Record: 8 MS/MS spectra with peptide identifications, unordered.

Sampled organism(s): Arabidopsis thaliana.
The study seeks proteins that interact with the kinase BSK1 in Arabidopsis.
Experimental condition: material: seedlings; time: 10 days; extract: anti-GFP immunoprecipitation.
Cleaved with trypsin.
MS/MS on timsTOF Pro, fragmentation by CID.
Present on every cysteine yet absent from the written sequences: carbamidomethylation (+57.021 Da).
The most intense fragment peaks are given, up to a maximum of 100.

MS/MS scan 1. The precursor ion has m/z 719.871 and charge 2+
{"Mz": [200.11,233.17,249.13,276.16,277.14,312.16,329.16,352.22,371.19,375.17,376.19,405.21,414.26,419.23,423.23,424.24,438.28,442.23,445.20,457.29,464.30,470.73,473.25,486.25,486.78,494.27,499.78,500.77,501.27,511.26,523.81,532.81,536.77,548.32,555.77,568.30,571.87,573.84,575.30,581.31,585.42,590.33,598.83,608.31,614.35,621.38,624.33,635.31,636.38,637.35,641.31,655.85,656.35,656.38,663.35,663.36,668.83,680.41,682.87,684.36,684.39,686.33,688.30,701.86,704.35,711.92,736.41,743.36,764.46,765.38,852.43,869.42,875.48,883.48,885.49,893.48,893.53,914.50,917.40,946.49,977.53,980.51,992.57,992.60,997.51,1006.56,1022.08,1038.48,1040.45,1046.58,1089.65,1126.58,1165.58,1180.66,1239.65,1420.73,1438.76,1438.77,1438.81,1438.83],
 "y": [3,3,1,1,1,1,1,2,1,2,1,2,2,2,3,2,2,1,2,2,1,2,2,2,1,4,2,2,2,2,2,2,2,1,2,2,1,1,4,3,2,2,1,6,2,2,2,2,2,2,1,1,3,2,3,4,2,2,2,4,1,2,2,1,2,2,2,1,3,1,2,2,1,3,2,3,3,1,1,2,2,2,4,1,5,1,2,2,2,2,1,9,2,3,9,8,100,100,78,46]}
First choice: AGALENFKNAFEK
Reliability: 90%
Also possible: none in contention
Molecular formula: C65H99N17O20
Bond coverage: 11 of 12
Neutral mass: 1437.727 Da
Assignments: 1438.76 p+, 1239.65 y10+, 1126.58 y9+, 608.31 y5+, 997.51 y8+, 494.27 y4+, 684.36 y12++, 883.48 y7+, 423.23 y3+, 200.11 b3+, 980.51 y8-NH3+, 473.25 b9++, 736.41 y6+, 686.33 b7-NH3+, 276.16 y2+, 442.23 b5+, 655.85 y11++

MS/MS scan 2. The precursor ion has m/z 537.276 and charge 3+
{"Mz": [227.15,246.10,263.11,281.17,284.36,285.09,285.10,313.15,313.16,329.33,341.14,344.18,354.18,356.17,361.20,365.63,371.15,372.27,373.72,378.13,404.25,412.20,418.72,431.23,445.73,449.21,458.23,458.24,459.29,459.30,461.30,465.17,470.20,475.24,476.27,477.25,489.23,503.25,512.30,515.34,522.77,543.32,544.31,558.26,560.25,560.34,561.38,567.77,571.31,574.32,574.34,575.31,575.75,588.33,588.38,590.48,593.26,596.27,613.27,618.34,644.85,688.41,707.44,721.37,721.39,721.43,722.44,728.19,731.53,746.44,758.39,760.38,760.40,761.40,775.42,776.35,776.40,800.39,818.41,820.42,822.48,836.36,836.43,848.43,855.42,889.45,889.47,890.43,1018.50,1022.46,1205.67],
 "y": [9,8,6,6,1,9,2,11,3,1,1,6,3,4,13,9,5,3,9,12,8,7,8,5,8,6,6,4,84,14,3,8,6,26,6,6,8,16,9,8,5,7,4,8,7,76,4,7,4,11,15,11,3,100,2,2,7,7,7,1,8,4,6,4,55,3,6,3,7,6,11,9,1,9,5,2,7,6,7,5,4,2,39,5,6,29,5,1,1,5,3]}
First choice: FRGNIWDFDSKPK
Reliability: 99%
Also possible: none in contention
Molecular formula: C75H108N20O20
Bond coverage: 7 of 12
Neutral mass: 1608.806 Da
Assignments: 588.33 b5+, 459.29 y4+, 560.34 a5+, 721.39 y6+, 836.43 y7+, 889.45 b7+, 475.24 b4+, 361.20 b3+, 378.13 internal-DFD, 574.32 y5+, 465.17 internal-DFDS, 418.72 y7++, 818.41 y7-H2O+, 571.31 b5-NH3+, 1018.50 b8-H2O+

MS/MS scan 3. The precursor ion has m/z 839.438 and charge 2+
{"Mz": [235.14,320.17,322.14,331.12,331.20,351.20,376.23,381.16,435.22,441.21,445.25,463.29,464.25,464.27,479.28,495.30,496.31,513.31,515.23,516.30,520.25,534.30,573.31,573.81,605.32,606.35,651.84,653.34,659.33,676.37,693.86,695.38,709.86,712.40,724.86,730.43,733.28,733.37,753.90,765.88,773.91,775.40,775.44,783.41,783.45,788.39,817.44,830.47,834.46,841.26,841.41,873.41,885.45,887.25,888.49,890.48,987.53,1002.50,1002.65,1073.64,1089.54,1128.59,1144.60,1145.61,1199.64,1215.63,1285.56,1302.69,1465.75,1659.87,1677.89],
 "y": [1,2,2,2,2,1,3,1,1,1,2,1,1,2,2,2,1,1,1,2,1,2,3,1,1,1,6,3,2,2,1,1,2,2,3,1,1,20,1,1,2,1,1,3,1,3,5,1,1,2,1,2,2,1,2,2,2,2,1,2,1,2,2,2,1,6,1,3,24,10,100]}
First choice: LVYSAAANASHNKGFK
Reliability: 90%
Also possible: none in contention
Molecular formula: C75H116N22O22
Bond coverage: 8 of 15
Protein's organism: Arabidopsis thaliana
Neutral mass: 1676.861 Da
Assignments: 1677.89 p+, 733.37 y14++, 651.84 y13++, 1215.63 y12+, 817.44 y7+, 1302.69 y13+, 376.23 b3+, 724.86 y14-NH3++, 534.30 b5+, 676.37 b7+, 445.25 b4-H2O+, 888.49 y8+, 1144.60 y11+, 773.91 y15-H2O++, 351.20 y3+

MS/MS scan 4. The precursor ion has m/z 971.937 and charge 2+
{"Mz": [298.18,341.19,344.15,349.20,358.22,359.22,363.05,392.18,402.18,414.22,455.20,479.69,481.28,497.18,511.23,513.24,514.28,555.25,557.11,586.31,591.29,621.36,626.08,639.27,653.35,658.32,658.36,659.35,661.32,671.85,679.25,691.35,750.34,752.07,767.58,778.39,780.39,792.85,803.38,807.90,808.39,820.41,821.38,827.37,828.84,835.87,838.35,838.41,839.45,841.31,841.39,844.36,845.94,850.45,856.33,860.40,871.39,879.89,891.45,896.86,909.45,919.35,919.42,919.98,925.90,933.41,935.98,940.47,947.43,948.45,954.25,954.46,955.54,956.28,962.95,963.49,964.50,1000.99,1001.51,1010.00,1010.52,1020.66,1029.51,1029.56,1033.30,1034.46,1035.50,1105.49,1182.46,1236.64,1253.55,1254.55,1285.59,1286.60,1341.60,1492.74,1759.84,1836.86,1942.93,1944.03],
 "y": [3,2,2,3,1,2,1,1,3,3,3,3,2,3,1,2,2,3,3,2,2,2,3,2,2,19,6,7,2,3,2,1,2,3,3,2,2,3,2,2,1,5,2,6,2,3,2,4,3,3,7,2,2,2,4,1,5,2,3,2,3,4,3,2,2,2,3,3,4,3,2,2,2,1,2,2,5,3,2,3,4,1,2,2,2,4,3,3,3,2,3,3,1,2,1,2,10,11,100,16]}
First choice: IAASSSSSFASSDSPPDMAK
Reliability: 90%
Also possible: none in contention
Molecular formula: C80H127N21O33S
Bond coverage: 7 of 19
Neutral mass: 1941.859 Da
Assignments: 658.32 y6+, 947.43 y9+, 838.41 b9+, 1034.46 y10+, 835.87 y17-NH3++, 909.45 b10+, 1105.49 y11+, 891.45 b10-H2O+, 879.89 y18++, 1286.60 b14+ iso1, 844.36 y17++, 962.95 p-H2O++, 1285.59 b14+, 860.40 y8+

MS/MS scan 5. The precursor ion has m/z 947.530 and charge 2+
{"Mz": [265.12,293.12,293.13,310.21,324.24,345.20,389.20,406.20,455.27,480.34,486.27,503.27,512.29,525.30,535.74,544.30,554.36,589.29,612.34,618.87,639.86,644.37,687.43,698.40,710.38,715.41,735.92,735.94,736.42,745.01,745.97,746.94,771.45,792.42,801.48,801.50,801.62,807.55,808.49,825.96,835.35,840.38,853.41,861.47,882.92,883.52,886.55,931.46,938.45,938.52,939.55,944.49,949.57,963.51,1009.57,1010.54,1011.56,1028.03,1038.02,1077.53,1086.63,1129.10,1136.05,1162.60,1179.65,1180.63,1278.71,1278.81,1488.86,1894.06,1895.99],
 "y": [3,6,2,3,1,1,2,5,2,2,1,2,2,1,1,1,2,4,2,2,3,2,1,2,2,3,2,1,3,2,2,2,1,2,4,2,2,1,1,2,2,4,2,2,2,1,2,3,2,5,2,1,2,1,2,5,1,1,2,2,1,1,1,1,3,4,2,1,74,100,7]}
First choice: EYIPIVGISDFNKLSAK
Reliability: 90%
Also possible: none in contention
Molecular formula: C88H140N20O26
Bond coverage: 4 of 16
Neutral mass: 1893.045 Da
Assignments: 1894.06 p+, 1488.86 y14+, 293.12 b2+, 938.52 p-H2O++, 406.20 b3+, 801.48 y15++, 639.86 y12++, 265.12 a2+, 310.21 internal-PIV, 715.41 b6+, 736.42 y14-NH3++, 1179.65 y11+, 735.92 y14-H2O++, 1278.71 y12+

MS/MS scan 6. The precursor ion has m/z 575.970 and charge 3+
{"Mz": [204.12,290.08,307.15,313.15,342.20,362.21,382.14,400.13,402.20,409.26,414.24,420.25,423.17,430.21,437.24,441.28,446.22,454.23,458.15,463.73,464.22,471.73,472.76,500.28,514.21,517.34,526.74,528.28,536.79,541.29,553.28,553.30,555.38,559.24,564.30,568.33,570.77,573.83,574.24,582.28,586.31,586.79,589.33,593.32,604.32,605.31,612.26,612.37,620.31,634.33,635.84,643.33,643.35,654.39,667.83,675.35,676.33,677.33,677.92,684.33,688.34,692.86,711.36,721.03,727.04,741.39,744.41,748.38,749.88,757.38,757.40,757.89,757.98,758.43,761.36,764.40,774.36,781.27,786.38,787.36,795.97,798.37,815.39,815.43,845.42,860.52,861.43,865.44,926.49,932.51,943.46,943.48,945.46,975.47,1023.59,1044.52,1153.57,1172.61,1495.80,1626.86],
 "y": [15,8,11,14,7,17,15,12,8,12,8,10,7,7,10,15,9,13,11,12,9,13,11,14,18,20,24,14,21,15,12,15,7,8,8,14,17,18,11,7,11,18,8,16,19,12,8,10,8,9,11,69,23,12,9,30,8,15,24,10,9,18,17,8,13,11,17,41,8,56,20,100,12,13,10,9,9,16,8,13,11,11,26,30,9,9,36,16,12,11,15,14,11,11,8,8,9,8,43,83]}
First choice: VLEVNVEKGMQHSQK
Reliability: 99%
Also possible: none in contention
Molecular formula: C73H124N22O24S
Bond coverage: 9 of 14
Neutral mass: 1724.888 Da
Assignments: 1626.86 y14+, 643.33 y11++, 757.38 y13++, 748.38 y13-H2O++, 815.39 y7+, 692.86 y12++, 362.21 y3+, 441.28 b4+, 541.29 b10-H2O++, 943.48 y8+, 463.73 y8-NH3++, 605.31 b11-H2O++, 654.39 b6+, 586.31 y10++, 798.37 y7-NH3+, 684.33 y12-NH3++, 1153.57 y10-H2O+, 634.33 y11-H2O++, 342.20 b3+

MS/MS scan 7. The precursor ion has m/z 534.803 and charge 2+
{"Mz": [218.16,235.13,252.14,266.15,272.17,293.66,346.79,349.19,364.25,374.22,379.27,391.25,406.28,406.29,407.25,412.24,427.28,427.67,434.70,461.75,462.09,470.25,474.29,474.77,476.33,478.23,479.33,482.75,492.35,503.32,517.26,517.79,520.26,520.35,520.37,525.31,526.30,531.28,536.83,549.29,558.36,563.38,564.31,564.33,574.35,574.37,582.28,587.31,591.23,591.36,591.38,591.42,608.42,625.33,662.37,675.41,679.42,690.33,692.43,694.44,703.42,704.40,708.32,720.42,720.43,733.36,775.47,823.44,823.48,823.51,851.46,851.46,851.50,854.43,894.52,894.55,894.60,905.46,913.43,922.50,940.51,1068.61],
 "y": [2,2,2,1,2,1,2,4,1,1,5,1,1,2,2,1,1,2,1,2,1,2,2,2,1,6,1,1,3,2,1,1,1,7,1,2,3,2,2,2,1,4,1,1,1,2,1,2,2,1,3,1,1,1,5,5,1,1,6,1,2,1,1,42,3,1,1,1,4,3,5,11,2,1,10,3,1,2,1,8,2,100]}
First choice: RHILAEMAK
Reliability: 95%
Also possible: none in contention
Molecular formula: C46H81N15O12S
Bond coverage: 6 of 8
Neutral mass: 1067.591 Da
Assignments: 720.42 b6+, 922.50 b8+, 520.35 b4+, 478.23 y4+, 662.37 y6+, 379.27 a3+, 851.46 b7+, 563.38 a5+, 349.19 y3+, 591.38 b5+, 492.35 a4+, 526.30 p-NH3++, 461.75 b8++, 407.25 b3+, 905.46 b8-NH3+, 574.35 b5-NH3+

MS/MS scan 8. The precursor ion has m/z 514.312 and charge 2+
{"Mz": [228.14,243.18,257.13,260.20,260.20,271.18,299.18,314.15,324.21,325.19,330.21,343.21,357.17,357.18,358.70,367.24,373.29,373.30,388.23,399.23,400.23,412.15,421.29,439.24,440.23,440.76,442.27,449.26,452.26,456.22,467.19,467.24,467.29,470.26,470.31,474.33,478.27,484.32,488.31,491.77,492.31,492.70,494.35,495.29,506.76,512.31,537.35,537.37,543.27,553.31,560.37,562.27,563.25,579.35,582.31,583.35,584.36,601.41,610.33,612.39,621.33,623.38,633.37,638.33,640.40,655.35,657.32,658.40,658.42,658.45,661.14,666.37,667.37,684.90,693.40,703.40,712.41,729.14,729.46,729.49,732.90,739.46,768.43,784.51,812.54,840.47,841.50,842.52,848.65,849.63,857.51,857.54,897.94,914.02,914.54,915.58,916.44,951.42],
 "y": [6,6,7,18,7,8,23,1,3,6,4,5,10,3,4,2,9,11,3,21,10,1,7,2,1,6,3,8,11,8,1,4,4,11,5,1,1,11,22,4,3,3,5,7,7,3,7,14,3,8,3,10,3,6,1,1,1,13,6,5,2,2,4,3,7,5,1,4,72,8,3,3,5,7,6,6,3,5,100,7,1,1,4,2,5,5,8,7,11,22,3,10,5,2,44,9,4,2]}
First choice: LGQAGIDLLK
Reliability: 99%
Also possible: none in contention
Molecular formula: C46H82N12O14
Bond coverage: 8 of 9
Neutral mass: 1026.609 Da
Assignments: 729.46 y7+, 658.42 y6+, 914.54 y9+, 299.18 b3+, 488.31 y4+, 399.23 internal-GIDL, 260.20 y2+, 601.41 y5+, 373.29 y3+, 449.26 y9-NH3++, 271.18 a3+, 640.40 y6-H2O+, 243.18 y2-NH3+, 470.31 y4-H2O+, 655.35 b7+, 768.43 b8+, 857.51 y8+, 357.18 internal-AGID, 638.33 b7-NH3+, 314.15 internal-GQAG, 584.36 y5-NH3+